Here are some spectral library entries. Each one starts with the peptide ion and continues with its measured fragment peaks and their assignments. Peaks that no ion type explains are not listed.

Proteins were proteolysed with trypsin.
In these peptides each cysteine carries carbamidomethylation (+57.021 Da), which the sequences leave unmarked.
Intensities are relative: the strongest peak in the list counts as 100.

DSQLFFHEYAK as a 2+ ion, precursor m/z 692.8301
101.071 : 100 "immonium Q", 110.071 : 32 "immonium H", 120.081 : 38 "immonium F", 129.102 : 30 "y1-H2O", 130.086 : 18 "y1-NH3", 136.076 : 38 "immonium Y", 147.113 : 23 "y1", 175.071 : 20 "a2", 185.056 : 15 "b2-H2O", 203.066 : 11 "b2",
218.150 : 11 "y2", 313.114 : 26 "b3-H2O", 331.124 : 20 "b3", 381.212 : 9 "y3", 444.207 : 10 "b4", 510.256 : 10 "y4", 647.317 : 18 "y5", 794.385 : 24 "y6", 941.446 : 25 "y7", 1054.532 : 9 "y8"
ID confidence: very strong, 99%